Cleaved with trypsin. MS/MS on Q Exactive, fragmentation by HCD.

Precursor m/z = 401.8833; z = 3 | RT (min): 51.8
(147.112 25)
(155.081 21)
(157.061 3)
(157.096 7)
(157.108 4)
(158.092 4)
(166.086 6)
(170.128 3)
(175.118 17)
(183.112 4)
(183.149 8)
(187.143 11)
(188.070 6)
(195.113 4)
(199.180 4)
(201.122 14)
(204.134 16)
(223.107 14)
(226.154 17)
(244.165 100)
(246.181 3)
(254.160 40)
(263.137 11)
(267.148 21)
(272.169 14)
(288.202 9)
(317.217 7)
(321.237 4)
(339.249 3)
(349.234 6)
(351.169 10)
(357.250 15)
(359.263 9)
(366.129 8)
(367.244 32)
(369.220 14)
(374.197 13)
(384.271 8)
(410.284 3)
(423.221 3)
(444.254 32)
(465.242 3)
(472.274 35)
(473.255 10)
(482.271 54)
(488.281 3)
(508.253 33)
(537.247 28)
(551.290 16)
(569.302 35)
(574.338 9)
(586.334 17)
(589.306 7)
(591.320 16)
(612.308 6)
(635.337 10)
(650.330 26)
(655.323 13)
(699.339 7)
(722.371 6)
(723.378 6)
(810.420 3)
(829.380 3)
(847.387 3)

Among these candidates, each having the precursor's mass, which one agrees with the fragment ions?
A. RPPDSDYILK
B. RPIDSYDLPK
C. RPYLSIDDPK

Candidate B. Matching b and y ions: 3 for A, 11 for B and 3 for C.

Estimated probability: 99%
Ions assigned:
244.165 → y2
482.271 → b4
254.160 → b2
472.274 → y4
569.302 → b5
367.244 → b3
147.112 → y1
175.118 → b3-H2O++
226.154 → y2-H2O
551.290 → b5-H2O
357.250 → y3
635.337 → y5
366.129 → internal DSY
722.371 → y6
349.234 → b3-H2O
339.249 → a3
465.242 → b4-NH3
829.380 → b7-H2O
847.387 → b7